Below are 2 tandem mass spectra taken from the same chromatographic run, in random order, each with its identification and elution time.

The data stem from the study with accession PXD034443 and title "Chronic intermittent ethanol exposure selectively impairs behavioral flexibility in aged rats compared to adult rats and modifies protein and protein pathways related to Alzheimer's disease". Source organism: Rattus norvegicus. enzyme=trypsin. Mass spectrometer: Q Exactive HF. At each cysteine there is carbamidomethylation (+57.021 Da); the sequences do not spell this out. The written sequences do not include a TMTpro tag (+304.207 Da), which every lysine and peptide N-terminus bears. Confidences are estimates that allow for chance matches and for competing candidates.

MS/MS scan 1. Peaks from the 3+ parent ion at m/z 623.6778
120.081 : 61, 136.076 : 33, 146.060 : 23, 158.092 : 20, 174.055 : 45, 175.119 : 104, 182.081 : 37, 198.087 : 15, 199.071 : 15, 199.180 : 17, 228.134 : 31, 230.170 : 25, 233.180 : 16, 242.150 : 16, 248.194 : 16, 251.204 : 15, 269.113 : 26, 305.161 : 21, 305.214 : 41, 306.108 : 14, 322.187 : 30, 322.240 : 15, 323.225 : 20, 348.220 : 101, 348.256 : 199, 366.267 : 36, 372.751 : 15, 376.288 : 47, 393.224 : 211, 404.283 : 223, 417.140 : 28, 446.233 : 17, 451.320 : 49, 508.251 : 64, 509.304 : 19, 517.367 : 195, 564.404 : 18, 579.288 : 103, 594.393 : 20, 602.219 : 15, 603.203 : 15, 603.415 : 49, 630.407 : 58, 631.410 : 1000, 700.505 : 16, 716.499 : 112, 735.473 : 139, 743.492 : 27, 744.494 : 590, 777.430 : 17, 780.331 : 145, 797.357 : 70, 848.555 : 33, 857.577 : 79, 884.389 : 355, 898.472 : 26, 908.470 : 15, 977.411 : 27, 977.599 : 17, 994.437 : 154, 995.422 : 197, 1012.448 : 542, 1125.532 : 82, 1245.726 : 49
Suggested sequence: VLNLIQSW[+31.9898]ADAFR (prob. 90%)
Fragment matches:
- 120.081: Imm-F
- 158.092: y1-NH3
- 175.119: y1
- 228.134: int. LN
- 242.150: int. IQ
- 305.161: y2-NH3
- 305.214: intact tag
- 306.108: int. SW[+31.9898]
- 322.187: y2
- 376.288: a1
- 393.224: y3
- 404.283: b1
- 508.251: y4
- 517.367: b2
- 579.288: y5
- 603.415: a3
- 631.410: b3
- 716.499: a4
- 744.494: b4
- 780.331: y6-NH3
- 797.357: y6
- 857.577: b5
- 884.389: y7
- 994.437: y8-H2O
- 995.422: y8-NH3
- 1012.448: y8
- 1125.532: y9
Recorded at 104.4 min

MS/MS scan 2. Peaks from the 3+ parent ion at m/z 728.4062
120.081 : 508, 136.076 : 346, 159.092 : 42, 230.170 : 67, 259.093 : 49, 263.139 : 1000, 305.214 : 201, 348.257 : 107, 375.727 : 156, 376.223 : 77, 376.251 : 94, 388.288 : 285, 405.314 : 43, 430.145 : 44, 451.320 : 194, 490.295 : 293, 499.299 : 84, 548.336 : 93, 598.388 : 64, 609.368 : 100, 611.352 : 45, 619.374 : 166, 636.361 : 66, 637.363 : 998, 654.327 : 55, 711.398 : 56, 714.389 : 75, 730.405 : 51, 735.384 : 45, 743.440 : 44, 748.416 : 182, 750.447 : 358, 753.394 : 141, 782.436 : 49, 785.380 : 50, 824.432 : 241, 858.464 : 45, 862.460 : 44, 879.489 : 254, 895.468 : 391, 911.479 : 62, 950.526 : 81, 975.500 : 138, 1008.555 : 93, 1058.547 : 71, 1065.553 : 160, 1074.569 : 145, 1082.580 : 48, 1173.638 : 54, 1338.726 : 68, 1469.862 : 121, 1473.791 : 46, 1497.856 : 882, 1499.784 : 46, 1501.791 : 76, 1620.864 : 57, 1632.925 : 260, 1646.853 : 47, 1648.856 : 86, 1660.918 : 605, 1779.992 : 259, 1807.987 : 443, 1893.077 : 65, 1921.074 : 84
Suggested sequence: ANFIEADKYFLPF (prob. 99%)
Fragment matches:
- 120.081: Imm-F
- 136.076: Imm-Y
- 263.139: y2
- 305.214: intact tag
- 348.257: a1
- 376.223: y3
- 376.251: b1
- 490.295: b2
- 548.336: int. DK
- 609.368: a3
- 619.374: int. ADK
- 637.363: b3
- 711.398: int. DKY
- 743.440: int. KYF
- 748.416: int. EADK
- 750.447: b4
- 782.436: int. ADKY
- 858.464: int. DKYF
- 862.460: b5-NH3
- 879.489: b5
- 950.526: b6
- 1065.553: b7
- 1469.862: a8
- 1497.856: b8
- 1632.925: a9
- 1660.918: b9
- 1779.992: a10
- 1807.987: b10
- 1893.077: a11
- 1921.074: b11
Recorded at 101.0 min